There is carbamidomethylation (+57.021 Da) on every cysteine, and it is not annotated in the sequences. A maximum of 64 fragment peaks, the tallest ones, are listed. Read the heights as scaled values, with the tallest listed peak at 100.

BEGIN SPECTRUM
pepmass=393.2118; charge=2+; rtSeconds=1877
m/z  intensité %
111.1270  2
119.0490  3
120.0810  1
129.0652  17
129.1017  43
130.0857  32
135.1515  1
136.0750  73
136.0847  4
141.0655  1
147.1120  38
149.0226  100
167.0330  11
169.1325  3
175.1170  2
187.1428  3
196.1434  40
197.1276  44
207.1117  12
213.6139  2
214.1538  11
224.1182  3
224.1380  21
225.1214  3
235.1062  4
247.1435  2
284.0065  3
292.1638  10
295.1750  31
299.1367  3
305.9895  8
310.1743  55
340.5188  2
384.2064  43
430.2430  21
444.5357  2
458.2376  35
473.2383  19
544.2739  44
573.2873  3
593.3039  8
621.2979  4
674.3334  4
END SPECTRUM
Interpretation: QIAYYK - 98%
PTMs: none; Molecular formula: C38H56N8O10; Mass error: -3.7 ppm; Bond coverage: 4 of 5; Source protein: Gypsy retrotransposon integrase-like protein 1 (GIN1, Q9NXP7); Order taken from the database: Q1-I2
Ion assignments:
136.0750 imm. Y
310.1743 y2
544.2739 y4
129.1017 y1-H2O
384.2064 parent-H2O(2+)
147.1120 y1
458.2376 b4-H2O
130.0857 y1-NH3
295.1750 b3-H2O
224.1380 b2-H2O
473.2383 y3
207.1117 int AY-CO
214.1538 a2
292.1638 y2-H2O
235.1062 int AY
621.2979 b5-H2O
225.1214 b2-NH3

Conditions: The sample was obtained from Homo sapiens. Digestion: trypsin. Fragmented by HCD.